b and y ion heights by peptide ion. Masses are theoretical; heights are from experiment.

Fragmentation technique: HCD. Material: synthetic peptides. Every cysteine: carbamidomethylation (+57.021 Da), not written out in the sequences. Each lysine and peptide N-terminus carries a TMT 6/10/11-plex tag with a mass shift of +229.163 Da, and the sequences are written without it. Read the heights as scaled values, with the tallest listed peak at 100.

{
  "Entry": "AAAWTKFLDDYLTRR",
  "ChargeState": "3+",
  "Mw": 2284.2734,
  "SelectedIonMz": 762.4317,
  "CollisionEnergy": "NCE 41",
  "peak_list": [[175.119, 100, "y1"], [301.207, 31, "b1"], [331.220, 2, "y2"], [354.711, 11, "y5++"], [372.244, 32, "b2"], [412.225, 6, "y6++"], [432.268, 2, "y3"], [443.282, 32, "b3"], [544.337, 14, "b6++"], [545.352, 2, "y4"], [617.871, 8, "b7++"], [629.361, 12, "b4"], [674.413, 3, "b8++"], [708.415, 11, "y5"], [730.409, 7, "b5"], [731.927, 13, "b9++"], [789.440, 25, "b10++"], [823.442, 6, "y6"], [870.972, 5, "b11++"], [927.514, 2, "b12++"], [978.038, 2, "b13++"], [1056.088, 5, "b14++"], [1087.666, 1, "b6"]]
}

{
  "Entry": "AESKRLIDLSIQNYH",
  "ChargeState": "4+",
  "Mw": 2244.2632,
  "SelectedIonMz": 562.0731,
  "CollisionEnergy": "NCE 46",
  "peak_list": [[156.077, 100, "y1"], [301.207, 6, "b1"], [319.140, 7, "y2"], [344.219, 5, "b5+++"], [381.913, 2, "b6+++"], [419.608, 3, "b7+++"], [430.250, 8, "b2"], [437.774, 6, "b4++"], [457.950, 42, "b8+++"], [495.645, 4, "b9+++"], [515.824, 4, "b5++"], [524.656, 16, "b10+++"], [562.350, 3, "b11+++"], [572.366, 2, "b6++"], [605.036, 2, "b12+++"], [628.908, 3, "b7++"], [686.422, 38, "b8++"], [742.964, 8, "b9++"], [786.480, 15, "b10++"], [843.022, 2, "b11++"], [907.051, 2, "b12++"]]
}

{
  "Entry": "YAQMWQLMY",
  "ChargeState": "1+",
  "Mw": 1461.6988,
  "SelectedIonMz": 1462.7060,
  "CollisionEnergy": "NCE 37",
  "peak_list": [[393.234, 33, "b1"], [464.271, 40, "b2"], [592.329, 100, "b3"], [723.370, 48, "b4"], [909.449, 22, "b5"], [1037.508, 21, "b6"], [1150.592, 2, "b7"]]
}

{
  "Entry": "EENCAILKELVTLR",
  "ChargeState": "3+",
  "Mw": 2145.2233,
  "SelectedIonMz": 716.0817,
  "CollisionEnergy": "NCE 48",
  "peak_list": [[175.119, 100, "y1"], [288.203, 14, "y2"], [359.213, 47, "b1"], [389.251, 16, "y3"], [488.255, 34, "b2"], [488.319, 10, "y4"], [544.355, 4, "y7++"], [600.898, 3, "y8++"], [601.403, 31, "y5"], [602.298, 36, "b3"], [657.440, 2, "y9++"], [692.958, 2, "y10++"], [708.900, 16, "b8++"], [730.446, 11, "y6"], [762.329, 39, "b4"], [773.421, 24, "b9++"], [829.963, 4, "b10++"], [833.366, 47, "b5"], [946.450, 28, "b6"], [986.563, 2, "b13++"], [1059.534, 11, "b7"], [1087.704, 4, "y7"], [1200.788, 4, "y8"]]
}

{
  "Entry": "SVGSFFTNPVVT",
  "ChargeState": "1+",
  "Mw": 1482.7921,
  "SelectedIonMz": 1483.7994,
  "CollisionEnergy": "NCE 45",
  "peak_list": [[317.202, 100, "b1"], [416.271, 37, "b2"], [473.292, 58, "b3"], [560.324, 67, "b4"], [707.393, 18, "b5"], [854.461, 7, "b6"], [955.509, 1, "b7"], [1069.552, 1, "b8"]]
}